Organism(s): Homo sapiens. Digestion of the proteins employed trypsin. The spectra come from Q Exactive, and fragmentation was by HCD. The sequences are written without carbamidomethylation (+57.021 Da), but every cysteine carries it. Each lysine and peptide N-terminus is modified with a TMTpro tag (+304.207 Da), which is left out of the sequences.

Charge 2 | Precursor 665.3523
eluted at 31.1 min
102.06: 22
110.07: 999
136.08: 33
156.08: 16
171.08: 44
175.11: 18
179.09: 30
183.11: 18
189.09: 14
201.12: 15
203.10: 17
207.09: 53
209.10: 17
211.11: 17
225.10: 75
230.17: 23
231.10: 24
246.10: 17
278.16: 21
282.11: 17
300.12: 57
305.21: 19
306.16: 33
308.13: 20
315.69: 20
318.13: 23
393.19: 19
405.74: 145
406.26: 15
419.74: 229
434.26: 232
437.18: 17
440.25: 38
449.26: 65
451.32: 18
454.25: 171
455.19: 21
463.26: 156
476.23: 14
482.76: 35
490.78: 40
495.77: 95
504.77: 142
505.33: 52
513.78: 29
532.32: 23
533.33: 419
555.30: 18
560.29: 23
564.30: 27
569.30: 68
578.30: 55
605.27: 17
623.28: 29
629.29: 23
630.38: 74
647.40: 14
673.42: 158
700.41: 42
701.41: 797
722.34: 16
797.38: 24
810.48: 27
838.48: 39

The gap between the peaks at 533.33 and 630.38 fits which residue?
For a gap of 97.05, the match is proline (P), with residue mass 97.05.

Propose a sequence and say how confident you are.
EVPAHSTEVG [99%]

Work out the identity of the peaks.
m/z 175.11: y2
m/z 629.29: y6
m/z 797.38: y8
m/z 434.26: b1
m/z 533.33: b2
m/z 630.38: b3
m/z 701.41: b4
m/z 838.48: b5
m/z 419.74: b5 2+
m/z 463.26: b6 2+
m/z 513.78: b7 2+
m/z 578.30: b8 2+
m/z 454.25: b6-H2O 2+
m/z 504.77: b7-H2O 2+
m/z 569.30: b8-H2O 2+
m/z 406.26: a1
m/z 505.33: a2
m/z 673.42: a4
m/z 810.48: a5
m/z 171.08: int. ST-H2O
m/z 189.09: int. ST
m/z 203.10: int. TE-CO
m/z 207.09: int. HS-H2O
m/z 209.10: int. AH
m/z 225.10: int. HS
m/z 231.10: int. TE
m/z 300.12: int. STE-H2O
m/z 306.16: int. PAH
m/z 318.13: int. STE
m/z 393.19: int. PAHS
m/z 455.19: int. HSTE
m/z 623.28: int. PAHSTE
m/z 102.06: immonium E
m/z 110.07: immonium H
m/z 305.21: whole tag

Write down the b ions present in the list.
b1, b2, b3, b4, b5, b6, b7 and b8.

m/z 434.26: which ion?
m/z 434.26: b1, the first residue (E), charge 1+.

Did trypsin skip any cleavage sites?
Zero missed sites.